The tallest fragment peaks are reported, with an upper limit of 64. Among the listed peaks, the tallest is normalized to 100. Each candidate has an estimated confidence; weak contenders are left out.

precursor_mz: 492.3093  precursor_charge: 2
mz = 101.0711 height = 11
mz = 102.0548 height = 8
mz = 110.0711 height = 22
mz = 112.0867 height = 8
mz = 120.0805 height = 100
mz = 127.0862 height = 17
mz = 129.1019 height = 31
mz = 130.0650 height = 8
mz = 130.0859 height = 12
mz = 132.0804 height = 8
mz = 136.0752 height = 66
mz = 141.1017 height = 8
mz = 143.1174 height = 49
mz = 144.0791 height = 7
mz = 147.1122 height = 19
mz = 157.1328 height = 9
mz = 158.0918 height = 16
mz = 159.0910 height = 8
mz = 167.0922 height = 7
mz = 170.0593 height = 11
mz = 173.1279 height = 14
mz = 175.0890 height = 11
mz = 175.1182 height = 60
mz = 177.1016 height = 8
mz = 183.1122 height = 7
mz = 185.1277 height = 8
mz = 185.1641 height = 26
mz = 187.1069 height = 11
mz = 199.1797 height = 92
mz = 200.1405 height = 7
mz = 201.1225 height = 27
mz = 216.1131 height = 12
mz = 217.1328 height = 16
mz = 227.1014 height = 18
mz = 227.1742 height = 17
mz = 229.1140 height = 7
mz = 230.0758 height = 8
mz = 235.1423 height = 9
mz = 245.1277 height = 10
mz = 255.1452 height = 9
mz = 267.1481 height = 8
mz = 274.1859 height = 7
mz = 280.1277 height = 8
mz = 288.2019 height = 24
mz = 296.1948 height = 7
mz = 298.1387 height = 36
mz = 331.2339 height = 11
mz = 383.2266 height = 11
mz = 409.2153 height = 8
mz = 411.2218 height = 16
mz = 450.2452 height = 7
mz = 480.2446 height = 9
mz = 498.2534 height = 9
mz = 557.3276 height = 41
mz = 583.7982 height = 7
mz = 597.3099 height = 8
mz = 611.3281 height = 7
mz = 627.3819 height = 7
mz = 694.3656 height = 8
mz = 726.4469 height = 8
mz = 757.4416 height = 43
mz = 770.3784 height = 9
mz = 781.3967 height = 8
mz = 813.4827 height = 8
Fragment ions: 147.1122 is y1, 331.2339 is y3, 557.3276 is y5, 757.4416 is y7, 227.1742 is b2, 129.1019 is y1-18, 130.0859 is y1-17, 296.1948 is b3-18, 199.1797 is a2, 280.1277 is PEA-18 internal, 298.1387 is PEA internal, 411.2218 is LPEA internal, 102.0548 is immonium E
ID: LISLPEAIK 95%
Modified residues: none
Molecular formula: C46H82N10O13
Theoretical neutral mass: 982.6063 Da
Mass error: -2.3 ppm
Cleavages seen: 4 of 8

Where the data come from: Digestion was done with trypsin. The peptide ions were fragmented by HCD; the mass spectrometer was Q Exactive HF.